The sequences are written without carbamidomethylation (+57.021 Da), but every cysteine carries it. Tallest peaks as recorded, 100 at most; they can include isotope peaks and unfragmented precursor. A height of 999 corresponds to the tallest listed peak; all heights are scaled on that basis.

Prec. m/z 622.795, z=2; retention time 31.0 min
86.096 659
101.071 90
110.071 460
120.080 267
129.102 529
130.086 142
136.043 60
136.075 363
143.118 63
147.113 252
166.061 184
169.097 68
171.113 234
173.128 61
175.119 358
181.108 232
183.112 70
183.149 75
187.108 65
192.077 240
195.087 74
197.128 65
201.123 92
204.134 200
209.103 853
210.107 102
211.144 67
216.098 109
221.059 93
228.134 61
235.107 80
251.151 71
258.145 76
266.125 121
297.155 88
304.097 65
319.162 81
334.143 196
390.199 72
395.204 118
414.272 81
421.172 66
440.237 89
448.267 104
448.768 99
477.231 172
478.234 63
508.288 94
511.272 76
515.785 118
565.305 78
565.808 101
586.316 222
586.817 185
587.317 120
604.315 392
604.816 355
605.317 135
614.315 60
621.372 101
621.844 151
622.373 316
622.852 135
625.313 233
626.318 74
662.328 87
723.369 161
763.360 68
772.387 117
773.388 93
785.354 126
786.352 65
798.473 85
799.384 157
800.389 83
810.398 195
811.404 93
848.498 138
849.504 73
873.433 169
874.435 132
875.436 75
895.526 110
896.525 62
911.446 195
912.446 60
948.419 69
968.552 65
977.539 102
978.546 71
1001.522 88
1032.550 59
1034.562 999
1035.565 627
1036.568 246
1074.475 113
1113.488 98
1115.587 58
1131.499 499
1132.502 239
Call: IGM(+31.99)TSVFSADGK [90%]
Mods: dioxidation on M3
Formula: C52H85N13O20S
Intensity explained: 29%
Source protein: Large ribosomal subunit protein uL3 (rplC, A0A0S3UJT6)
Location: 9-20
Measured neutral mass: 1243.575 Da
Stretches of unproven order: V6-F7
Explained peaks:
ion	m/z
y1+	147.11
y2+	204.13
y3+	319.16
y4+	390.20
y5+	477.23
y7+	723.37
y8+	810.40
y9+	911.45
y10+	1074.48
y11+	1131.50
b2+	171.11
b3+	334.14
y1-H2O+	129.10
y1-NH3+	130.09
y2-NH3+	187.11
y11-H2O+	1113.49
a2+	143.12
int. FSAD	421.17
imm L/I	86.10
imm F	120.08
y5+ 13C	478.23
y8+ 13C	811.40
y9+ 13C	912.45
y11+ 13C	1132.50

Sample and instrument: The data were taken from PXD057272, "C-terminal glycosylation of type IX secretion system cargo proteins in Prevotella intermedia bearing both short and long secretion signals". The biological material was derived from Prevotella intermedia ATCC 25611 = DSM 20706. Sample details: strain: ATCC 25611; medium: brain-heart infusion and tryptic soy broth with hemin, vitamin K and cysteine; time: 24 h growth. The digest was prepared with trypsin. The instrument in this experiment was Orbitrap Fusion Lumos.